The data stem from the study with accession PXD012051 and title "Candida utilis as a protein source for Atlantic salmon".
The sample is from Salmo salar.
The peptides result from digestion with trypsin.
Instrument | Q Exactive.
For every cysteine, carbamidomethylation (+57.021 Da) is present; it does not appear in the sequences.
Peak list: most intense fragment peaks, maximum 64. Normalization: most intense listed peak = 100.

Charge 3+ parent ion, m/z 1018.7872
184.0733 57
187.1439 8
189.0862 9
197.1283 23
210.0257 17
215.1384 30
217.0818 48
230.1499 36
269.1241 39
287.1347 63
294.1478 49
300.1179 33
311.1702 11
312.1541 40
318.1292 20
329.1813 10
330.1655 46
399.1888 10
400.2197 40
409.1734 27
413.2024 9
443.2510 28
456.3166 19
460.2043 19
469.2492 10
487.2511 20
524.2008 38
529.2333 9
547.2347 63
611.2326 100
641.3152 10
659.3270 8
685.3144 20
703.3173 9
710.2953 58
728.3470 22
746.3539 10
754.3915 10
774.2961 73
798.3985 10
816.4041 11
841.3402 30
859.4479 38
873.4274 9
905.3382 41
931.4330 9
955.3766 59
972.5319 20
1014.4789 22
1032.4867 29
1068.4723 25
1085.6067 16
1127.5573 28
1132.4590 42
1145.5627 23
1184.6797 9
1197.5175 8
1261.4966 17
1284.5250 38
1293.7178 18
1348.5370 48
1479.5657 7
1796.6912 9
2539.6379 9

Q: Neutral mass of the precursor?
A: It is 3053.340 Da, since (m/z − 1.00728) × 3 gives that value.

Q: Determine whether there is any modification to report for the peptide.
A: Yes. Reportable: oxidation on M26.

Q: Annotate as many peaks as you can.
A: int TL-CO 187.1439, int SE-CO 189.0862, int TL-H2O 197.1283, int TL 215.1384, int SE 217.0818, y2-CH4SO 230.1499, b3-H2O 269.1241, b3 287.1347, y2 294.1478, int TDT-H2O 300.1179, int SQL-H2O 311.1702, int SEL-H2O 312.1541, int TDT 318.1292, int SQL 329.1813, int SEL 330.1655, b4 400.2197, y3 409.1734, int LDTL 443.2510, y4-CH4SO 460.2043, b5 487.2511, y4 524.2008, y5-CH4SO 547.2347, y5 611.2326, b7-H2O 685.3144, b7 703.3173, y6-CH4SO 710.2953, y6 774.2961, b8-H2O 798.3985, b8 816.4041, y7-CH4SO 841.3402, y7 905.3382, b9 931.4330, y8-CH4SO 955.3766, b10-H2O 1014.4789, b10 1032.4867, b11-H2O 1127.5573, y9 1132.4590, b11 1145.5627, y10 1261.4966, y11 1348.5370, y12 1479.5657, y15 1796.6912

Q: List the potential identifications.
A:
1. ASQLSSELDTLITDTMSELNMYSDDM[Oxidation]K: secure, 99%